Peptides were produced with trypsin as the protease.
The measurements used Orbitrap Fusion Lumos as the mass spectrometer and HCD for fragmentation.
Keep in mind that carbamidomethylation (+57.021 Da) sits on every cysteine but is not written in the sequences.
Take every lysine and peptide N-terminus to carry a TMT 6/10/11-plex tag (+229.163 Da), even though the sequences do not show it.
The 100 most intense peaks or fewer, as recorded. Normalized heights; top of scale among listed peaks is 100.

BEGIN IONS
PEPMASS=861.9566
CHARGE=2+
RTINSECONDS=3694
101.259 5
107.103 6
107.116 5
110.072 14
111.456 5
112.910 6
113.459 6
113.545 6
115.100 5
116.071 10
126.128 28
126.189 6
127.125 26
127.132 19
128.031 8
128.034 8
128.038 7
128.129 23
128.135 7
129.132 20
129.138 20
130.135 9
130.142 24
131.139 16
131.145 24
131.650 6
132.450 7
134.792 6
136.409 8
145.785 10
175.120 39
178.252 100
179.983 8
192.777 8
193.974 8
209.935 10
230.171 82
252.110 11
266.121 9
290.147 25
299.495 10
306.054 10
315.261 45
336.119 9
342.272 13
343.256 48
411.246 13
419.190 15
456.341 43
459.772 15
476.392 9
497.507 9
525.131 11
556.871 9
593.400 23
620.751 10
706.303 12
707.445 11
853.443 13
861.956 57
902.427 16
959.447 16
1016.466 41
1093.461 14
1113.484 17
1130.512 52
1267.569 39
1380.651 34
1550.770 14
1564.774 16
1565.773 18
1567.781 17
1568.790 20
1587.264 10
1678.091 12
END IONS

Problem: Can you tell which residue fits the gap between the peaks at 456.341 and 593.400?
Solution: The distance between the peaks is 137.059, which fits the residue mass of histidine (H), 137.059.

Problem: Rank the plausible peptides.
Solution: ILHNGGPVASEEDR
Conf.: 99%
Other candidates: none

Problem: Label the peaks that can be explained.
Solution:
110.072,imm(H)
126.128,tag reporter
127.125,tag reporter
127.132,tag reporter
128.129,tag reporter
128.135,tag reporter
129.132,tag reporter
129.138,tag reporter
130.135,tag reporter
130.142,tag reporter
131.139,tag reporter
131.145,tag reporter
175.120,y_1
230.171,tag ion
252.110,internal-HN
290.147,y_2
315.261,a_1
343.256,b_1
419.190,y_3
456.341,b_2
459.772,b_7(2+)
593.400,b_3
706.303,y_6
707.445,b_4
853.443,precursor-17(2+)
861.956,precursor(2+)
902.427,y_8
959.447,y_9
1016.466,y_10
1113.484,y_11-17
1130.512,y_11
1267.569,y_12
1380.651,y_13

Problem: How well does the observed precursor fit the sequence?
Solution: Referenced to the computed m/z of 861.9523, the error is +5.0 ppm.

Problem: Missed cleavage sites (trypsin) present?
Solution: Missed sites: 0.